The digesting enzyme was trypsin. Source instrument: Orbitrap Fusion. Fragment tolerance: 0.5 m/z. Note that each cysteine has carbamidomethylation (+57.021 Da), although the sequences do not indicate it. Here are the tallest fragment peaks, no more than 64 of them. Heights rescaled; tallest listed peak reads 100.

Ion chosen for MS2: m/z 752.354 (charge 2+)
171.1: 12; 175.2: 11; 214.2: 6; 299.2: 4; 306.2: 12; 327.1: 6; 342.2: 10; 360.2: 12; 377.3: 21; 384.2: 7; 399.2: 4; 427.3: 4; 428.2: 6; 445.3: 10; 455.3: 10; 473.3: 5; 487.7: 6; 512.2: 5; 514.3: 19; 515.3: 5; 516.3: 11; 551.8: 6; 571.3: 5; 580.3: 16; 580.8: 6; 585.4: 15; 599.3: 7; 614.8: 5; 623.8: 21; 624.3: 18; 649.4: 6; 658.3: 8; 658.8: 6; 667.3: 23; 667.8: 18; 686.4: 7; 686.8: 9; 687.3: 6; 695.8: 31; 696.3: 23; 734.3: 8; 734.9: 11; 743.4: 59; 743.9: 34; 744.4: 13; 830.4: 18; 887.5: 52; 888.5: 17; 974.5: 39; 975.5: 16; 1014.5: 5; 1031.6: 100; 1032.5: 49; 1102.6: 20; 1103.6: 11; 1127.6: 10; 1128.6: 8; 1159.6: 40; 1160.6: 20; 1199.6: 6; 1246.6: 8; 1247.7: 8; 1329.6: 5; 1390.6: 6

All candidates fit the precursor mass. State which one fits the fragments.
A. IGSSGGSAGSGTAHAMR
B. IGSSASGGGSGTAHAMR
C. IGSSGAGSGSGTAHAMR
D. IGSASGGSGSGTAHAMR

The peptide is IGSSGAGSGSGTAHAMR (C). b and y ion matches: 22 for A, 20 for B, 27 for C and 23 for D.

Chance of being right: 0.99
Assigned peaks:
175.2: y(1)
306.2: y(2)
377.3: y(3)
514.3: y(4)
585.4: y(5)
686.4: y(6)
830.4: y(8)
887.5: y(9)
974.5: y(10)
487.7: y(10)(2+)
1031.6: y(11)
516.3: y(11)(2+)
1102.6: y(12)
551.8: y(12)(2+)
1159.6: y(13)
580.3: y(13)(2+)
1246.6: y(14)
623.8: y(14)(2+)
667.3: y(15)(2+)
1390.6: y(16)
695.8: y(16)(2+)
171.1: b(2)
473.3: b(6)
1127.6: b(14)
1329.6: b(16)
360.2: y(3)-NH3
1014.5: y(11)-NH3
614.8: y(14)-H2O(2+)
658.3: y(15)-H2O(2+)
686.8: y(16)-H2O(2+)
327.1: b(4)-H2O
384.2: b(5)-H2O
455.3: b(6)-H2O
512.2: b(7)-H2O
599.3: b(8)-H2O
445.3: a(6)
515.3: y(4) iso1
888.5: y(9) iso1
975.5: y(10) iso1
1032.5: y(11) iso1
1103.6: y(12) iso1
1128.6: b(14) iso1
1160.6: y(13) iso1
1247.7: y(14) iso1